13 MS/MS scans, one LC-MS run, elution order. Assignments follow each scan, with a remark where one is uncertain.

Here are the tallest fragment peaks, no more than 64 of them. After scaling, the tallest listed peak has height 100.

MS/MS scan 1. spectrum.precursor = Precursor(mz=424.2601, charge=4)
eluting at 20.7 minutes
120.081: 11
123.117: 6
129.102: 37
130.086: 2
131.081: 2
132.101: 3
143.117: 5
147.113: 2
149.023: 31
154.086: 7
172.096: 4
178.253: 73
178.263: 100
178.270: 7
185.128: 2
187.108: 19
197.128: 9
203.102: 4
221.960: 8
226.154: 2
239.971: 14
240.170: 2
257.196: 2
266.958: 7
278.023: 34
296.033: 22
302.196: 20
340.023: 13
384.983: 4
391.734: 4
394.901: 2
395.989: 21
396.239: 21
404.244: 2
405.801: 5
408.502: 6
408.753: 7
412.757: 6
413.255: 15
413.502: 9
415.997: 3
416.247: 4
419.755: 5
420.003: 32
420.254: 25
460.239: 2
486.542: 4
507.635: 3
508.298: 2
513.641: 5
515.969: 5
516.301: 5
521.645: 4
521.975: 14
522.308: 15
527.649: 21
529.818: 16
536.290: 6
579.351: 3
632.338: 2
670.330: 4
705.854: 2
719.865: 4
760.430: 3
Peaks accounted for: no ion series assigned
Candidate: not identified

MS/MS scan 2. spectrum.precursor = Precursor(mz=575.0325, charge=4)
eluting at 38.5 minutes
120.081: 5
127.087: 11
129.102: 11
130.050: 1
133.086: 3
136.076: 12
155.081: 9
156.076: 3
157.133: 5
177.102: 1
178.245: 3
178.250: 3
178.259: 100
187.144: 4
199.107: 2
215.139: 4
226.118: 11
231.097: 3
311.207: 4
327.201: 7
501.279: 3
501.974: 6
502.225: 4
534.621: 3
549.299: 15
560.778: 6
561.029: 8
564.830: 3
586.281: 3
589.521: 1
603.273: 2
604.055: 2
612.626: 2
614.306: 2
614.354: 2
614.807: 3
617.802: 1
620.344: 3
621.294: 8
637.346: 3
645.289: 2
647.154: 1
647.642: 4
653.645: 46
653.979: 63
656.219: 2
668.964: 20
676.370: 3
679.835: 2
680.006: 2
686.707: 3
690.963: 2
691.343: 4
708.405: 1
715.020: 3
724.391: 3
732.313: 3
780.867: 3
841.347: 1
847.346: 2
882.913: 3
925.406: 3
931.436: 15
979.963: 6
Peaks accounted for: y5 (603.273); y6 +E (732.313); y7 +D (847.346); y14 2+ (780.867); y16 2+ +GF (882.913); y17 2+ +P (931.436); y17 3+ (621.294); y18 2+ +P (979.963); y18 3+ (653.645); y19 3+ +L (691.343); y20 3+ +A (715.020); y21 4+ +P (560.778); b2 +GP (155.081); b3 +A (226.118); a2 (127.087); PGFKA internal (501.279); imm F (120.081); y21 4+ isotope (561.029); y18 3+ isotope (653.979)
Candidate: GPALPPGFKARGTAEDEERDPS (fairly high)

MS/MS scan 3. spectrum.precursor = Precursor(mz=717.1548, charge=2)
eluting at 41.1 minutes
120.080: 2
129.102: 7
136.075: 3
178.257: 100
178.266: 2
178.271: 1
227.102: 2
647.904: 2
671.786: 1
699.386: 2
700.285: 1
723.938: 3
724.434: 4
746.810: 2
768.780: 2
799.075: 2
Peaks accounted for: no ion series assigned
Candidate: unidentified

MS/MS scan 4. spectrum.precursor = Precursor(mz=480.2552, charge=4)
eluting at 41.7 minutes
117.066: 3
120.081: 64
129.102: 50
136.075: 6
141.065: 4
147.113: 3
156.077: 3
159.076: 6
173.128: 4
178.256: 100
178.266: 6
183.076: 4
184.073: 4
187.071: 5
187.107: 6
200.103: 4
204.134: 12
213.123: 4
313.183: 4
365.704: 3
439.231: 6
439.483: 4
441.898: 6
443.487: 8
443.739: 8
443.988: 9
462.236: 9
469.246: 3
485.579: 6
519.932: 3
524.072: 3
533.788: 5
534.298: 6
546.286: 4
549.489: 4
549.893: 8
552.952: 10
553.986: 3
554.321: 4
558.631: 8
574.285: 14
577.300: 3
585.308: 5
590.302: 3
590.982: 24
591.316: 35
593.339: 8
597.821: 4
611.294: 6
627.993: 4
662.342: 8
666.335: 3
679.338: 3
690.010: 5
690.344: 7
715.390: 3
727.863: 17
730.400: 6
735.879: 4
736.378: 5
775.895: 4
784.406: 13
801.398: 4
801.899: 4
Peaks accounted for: no ion series assigned
Candidate: no reliable match

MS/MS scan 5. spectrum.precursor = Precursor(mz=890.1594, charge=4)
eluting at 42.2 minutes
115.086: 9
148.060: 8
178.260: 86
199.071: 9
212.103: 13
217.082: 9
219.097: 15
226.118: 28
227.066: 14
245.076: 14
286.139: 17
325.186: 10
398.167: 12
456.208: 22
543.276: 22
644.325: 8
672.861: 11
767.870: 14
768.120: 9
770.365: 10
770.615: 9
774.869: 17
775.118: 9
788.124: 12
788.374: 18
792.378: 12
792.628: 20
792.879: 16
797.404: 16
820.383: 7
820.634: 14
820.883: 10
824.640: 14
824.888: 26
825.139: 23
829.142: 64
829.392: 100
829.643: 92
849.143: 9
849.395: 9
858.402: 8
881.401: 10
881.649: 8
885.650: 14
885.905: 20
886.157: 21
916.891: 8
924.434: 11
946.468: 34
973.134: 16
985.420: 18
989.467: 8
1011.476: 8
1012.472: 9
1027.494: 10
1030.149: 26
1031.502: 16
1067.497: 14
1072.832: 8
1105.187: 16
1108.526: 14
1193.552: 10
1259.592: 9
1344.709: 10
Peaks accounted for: no ion series assigned
Candidate: not identified

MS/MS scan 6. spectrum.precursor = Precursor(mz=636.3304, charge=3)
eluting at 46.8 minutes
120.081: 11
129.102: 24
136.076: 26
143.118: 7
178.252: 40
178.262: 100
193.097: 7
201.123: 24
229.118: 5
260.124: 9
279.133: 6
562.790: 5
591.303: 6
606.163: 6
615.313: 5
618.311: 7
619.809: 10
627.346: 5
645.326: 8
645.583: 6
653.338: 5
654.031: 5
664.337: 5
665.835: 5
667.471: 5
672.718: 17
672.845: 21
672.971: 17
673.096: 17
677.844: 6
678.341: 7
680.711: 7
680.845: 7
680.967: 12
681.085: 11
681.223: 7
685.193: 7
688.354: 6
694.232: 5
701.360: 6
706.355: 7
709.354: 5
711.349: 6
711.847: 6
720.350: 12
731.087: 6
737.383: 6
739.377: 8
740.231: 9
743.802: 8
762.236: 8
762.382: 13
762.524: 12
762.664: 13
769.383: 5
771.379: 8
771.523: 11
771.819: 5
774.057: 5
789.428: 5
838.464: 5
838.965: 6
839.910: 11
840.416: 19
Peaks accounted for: no ion series assigned
Candidate: unassigned

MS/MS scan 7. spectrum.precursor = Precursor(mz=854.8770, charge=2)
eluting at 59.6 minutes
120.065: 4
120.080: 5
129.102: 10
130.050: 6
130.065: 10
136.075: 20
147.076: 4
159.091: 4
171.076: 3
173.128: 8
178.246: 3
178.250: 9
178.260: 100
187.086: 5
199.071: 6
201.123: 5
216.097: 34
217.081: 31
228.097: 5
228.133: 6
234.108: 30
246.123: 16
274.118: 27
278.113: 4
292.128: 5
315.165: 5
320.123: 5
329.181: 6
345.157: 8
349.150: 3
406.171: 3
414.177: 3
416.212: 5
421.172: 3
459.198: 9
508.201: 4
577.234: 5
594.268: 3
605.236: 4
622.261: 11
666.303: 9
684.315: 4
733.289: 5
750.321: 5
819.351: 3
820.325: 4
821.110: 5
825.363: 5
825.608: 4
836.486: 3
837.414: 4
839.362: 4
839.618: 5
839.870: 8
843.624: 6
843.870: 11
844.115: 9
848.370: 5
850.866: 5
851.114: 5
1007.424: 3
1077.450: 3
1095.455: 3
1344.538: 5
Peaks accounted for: y1 +T (120.065); y2 +N (234.108); y6 (684.315); b2 +SW (274.118); b3 +A (345.157); b4 +N (459.198); b5 +Y (622.261); b6 +Q (750.321); y2-H2O (216.097); y2-NH3 (217.081); y3-H2O (329.181); y4-H2O (416.212); y6-H2O (666.303); b5-NH3 (605.236); b6-NH3 (733.289); b7-NH3 (820.325); b9-H2O (1007.424); b12-H2O (1344.538); a2 (246.123); a5 (594.268); SI-CO internal (173.128); SI internal (201.123); IN internal (228.133); NY internal (278.113); YQ internal (292.128); SIN internal (315.165); ANY internal (349.150); NYQ internal (406.171); imm Y (136.075); imm W (159.091)
Candidate: SWANYQSSTSYSINT (high)

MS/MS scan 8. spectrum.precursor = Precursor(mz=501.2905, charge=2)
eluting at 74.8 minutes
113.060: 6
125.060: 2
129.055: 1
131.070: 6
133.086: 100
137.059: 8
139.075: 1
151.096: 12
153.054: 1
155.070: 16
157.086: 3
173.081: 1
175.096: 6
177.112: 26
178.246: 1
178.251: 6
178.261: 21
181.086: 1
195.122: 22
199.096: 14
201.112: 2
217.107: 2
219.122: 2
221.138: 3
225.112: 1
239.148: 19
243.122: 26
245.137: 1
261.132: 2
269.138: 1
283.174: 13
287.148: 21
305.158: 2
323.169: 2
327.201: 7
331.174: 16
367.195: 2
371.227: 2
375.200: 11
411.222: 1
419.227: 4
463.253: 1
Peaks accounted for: no ion series assigned
Candidate: unknown

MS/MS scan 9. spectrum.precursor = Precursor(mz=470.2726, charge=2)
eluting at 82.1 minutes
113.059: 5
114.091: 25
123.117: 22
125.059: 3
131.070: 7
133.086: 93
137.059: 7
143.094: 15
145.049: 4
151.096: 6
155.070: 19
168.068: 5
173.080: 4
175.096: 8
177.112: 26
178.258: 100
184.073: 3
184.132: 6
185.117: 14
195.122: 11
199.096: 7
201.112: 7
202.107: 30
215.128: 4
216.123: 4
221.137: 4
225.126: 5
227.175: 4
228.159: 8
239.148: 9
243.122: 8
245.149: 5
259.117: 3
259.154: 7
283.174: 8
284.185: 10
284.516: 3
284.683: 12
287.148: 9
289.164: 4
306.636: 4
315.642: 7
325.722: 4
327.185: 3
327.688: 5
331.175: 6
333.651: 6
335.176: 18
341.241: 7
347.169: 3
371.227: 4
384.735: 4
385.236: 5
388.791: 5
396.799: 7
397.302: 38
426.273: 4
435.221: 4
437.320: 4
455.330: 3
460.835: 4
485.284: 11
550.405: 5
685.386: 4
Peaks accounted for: no ion series assigned
Candidate: no peptide assigned

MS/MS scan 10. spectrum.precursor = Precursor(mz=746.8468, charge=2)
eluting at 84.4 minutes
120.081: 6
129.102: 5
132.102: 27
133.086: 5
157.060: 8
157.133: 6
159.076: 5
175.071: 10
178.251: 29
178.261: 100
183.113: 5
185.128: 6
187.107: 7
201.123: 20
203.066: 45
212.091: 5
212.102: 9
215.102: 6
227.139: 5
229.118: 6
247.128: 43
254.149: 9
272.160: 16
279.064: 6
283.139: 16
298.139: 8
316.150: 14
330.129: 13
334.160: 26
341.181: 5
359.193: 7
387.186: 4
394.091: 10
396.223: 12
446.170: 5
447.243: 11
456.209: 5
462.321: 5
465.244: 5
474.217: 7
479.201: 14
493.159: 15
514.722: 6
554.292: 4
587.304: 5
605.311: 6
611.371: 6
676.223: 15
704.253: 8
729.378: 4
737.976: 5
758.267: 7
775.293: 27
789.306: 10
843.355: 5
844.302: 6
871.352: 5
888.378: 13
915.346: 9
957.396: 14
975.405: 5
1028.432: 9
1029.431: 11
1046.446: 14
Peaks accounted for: no ion series assigned
Candidate: unidentified

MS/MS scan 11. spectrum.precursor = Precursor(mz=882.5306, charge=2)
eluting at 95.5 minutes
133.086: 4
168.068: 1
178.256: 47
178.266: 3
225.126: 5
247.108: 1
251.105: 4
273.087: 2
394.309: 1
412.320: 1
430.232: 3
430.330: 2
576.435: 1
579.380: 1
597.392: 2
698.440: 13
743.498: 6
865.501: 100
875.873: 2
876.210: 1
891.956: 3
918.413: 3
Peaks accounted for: no ion series assigned
Candidate: none found

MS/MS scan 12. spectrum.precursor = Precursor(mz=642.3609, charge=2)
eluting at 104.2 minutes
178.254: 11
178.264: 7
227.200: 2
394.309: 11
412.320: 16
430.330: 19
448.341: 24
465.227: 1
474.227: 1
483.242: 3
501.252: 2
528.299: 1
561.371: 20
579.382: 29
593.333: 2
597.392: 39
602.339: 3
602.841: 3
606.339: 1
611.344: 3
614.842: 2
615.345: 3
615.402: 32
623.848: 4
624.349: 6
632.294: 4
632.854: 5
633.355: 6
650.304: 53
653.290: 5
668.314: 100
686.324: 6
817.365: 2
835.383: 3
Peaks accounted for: no ion series assigned
Candidate: unidentified

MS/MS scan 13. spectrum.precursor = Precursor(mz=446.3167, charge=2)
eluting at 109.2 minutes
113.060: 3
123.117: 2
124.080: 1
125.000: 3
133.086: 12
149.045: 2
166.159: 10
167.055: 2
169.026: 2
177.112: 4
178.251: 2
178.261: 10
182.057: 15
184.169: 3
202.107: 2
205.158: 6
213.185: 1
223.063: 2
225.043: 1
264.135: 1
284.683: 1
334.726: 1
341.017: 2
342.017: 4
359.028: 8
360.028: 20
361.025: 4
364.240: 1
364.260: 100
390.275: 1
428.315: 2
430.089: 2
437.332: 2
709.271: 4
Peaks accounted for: no ion series assigned
Candidate: none found

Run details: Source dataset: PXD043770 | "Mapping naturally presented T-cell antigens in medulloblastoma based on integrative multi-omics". The sample comes from Homo sapiens. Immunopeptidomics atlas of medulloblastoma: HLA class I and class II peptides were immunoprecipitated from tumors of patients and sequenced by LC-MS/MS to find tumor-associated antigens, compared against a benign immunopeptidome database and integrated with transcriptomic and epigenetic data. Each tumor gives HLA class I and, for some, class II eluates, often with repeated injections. The peptides went into the measurement without being digested by a protease. Acquisition: HCD on Orbitrap Fusion Lumos.